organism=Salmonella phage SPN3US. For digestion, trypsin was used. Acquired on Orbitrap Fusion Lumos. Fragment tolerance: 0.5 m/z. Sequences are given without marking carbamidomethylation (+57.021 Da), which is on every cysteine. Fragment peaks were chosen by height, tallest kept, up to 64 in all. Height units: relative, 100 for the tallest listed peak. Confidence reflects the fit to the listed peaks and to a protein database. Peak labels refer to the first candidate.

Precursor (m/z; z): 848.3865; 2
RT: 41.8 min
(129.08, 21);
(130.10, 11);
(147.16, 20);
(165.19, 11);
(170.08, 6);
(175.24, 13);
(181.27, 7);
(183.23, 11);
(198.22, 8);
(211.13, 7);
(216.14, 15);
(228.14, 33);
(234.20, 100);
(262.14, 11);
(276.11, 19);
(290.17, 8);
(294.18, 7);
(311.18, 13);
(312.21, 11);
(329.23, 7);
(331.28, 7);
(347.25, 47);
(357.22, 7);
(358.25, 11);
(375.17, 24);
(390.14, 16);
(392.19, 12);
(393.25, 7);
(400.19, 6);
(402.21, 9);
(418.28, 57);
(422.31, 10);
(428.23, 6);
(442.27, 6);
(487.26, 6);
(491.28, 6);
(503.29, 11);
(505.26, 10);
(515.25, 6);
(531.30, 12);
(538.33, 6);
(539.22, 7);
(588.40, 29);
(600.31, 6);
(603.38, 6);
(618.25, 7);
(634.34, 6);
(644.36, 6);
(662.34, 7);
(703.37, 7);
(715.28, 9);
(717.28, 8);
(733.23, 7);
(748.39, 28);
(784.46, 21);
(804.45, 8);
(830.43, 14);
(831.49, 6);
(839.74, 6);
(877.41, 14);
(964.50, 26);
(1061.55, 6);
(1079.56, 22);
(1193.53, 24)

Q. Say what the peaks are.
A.
  129.08 y1-H2O
  147.16 y1
  211.13 b2-NH3
  216.14 y2-H2O
  228.14 b2
  234.20 y2
  329.23 y3-H2O
  347.25 y3
  357.22 b3-H2O
  358.25 b3-NH3
  375.17 b3
  400.19 y4-H2O
  418.28 y4
  503.29 b4
  531.30 y5
  588.40 y6
  600.31 b5-NH3
  715.28 b6-NH3
  748.39 y7
  877.41 y8
  964.50 y9
  1061.55 y10-H2O
  1079.56 y10
  1193.53 y11

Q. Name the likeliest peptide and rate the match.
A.
* LNM[Oxidation]QNDSECGLAISK (0.99)